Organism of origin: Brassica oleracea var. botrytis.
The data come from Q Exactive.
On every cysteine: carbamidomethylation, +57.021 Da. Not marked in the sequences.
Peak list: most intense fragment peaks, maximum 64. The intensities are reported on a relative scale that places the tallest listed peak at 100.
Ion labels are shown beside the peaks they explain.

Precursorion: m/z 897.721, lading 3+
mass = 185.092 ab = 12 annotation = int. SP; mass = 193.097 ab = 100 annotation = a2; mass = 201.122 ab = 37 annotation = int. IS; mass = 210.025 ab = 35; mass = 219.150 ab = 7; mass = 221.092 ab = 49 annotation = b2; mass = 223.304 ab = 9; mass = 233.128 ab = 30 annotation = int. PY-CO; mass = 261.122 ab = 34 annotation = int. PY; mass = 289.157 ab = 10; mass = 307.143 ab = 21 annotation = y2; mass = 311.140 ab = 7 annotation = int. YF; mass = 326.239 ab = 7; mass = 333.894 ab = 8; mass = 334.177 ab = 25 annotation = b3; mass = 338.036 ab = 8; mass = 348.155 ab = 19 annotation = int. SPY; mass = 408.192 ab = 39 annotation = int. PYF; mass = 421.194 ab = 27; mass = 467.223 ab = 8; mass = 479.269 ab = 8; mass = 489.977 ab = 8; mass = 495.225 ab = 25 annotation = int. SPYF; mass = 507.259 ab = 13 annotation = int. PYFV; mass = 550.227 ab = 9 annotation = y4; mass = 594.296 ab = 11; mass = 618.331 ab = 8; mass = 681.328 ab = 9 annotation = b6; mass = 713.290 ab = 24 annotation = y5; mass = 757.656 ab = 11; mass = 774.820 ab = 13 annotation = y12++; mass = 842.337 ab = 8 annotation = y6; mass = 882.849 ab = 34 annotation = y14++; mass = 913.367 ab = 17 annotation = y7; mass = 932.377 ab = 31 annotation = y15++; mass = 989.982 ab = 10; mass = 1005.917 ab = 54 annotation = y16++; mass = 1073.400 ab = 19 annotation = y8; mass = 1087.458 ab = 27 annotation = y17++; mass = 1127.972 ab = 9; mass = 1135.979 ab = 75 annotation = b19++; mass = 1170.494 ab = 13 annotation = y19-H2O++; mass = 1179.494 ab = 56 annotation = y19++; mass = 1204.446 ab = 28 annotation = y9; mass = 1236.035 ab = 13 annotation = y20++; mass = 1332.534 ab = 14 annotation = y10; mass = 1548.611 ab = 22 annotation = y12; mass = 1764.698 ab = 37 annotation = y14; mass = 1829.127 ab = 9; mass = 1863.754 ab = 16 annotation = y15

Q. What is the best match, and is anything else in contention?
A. {"GYISPYFVTDSEKMCAEYENCK": 0.99}

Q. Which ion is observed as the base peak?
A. At m/z 193.097 the ion is a2, which denotes the first 2 residues (GY), charge 1+, minus CO.

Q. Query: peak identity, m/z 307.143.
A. The ion at m/z 307.143 is y2, corresponding to the last 2 residues (CK), charge 1+.